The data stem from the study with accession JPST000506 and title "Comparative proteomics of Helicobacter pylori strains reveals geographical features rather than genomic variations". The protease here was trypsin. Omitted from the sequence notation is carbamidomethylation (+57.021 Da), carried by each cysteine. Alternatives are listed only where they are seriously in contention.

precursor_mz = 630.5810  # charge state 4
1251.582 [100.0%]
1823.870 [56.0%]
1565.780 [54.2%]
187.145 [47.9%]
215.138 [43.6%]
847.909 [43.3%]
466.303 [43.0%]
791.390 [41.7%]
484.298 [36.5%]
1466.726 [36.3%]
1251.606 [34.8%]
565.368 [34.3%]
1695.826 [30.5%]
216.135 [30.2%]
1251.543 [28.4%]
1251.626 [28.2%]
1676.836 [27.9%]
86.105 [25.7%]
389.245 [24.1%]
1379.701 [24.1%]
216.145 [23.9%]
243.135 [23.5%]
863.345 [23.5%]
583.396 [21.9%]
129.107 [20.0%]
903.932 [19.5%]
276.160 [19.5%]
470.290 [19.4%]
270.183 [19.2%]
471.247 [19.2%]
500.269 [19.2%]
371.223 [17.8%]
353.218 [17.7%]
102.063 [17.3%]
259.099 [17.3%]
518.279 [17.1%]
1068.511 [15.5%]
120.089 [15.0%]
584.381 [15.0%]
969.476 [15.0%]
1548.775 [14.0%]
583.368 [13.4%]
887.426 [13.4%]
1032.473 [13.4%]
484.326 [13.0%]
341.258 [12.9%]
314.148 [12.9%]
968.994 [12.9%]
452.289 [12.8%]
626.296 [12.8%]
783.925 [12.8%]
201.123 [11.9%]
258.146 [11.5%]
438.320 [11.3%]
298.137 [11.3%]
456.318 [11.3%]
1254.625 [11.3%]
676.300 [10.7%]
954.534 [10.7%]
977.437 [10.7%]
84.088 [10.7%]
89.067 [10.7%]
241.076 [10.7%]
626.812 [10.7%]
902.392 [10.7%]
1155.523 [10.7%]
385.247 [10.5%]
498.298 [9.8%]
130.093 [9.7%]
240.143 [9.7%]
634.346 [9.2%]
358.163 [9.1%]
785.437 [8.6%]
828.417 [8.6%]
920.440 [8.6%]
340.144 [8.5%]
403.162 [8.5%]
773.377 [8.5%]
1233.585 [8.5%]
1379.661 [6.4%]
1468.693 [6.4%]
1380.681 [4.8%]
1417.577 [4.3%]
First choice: TLLGVVLEEVSKPSFECLELEK
How sure: confident
Theoretical neutral mass: 2518.3240 Da
Error: -11.6 ppm
Explained intensity: 53%
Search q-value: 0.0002
Protein: Replication restart protein PriA (priA, O25149)
Position in protein: 38-59
Measured neutral mass: 2518.295 Da
Order not shown by the fragments: T1-L2, L3-G4, P13-F15, C17-L18, E21-K22
Annotation:
1251.582,y10
1823.870,y15
1565.780,y13
187.145,a2
215.138,b2
847.909,y14++
466.303,b5-H2O
791.390,y6
1466.726,y12
565.368,b6-H2O
216.135,int(SK)
1676.836,y14-H2O
389.245,y3
1379.701,y11
243.135,int(LE)
903.932,y15-NH3++
276.160,y2
471.247,int(VLEE)
500.269,y4-H2O
371.223,y3-H2O
518.279,y4
1548.775,y13-NH3
968.994,y16++
626.296,y10++
258.146,y2-H2O
954.534,b9
385.247,b4
358.163,int(EEV)
920.440,y7
403.162,int(ECL)
773.377,y6-H2O
1233.585,y10-H2O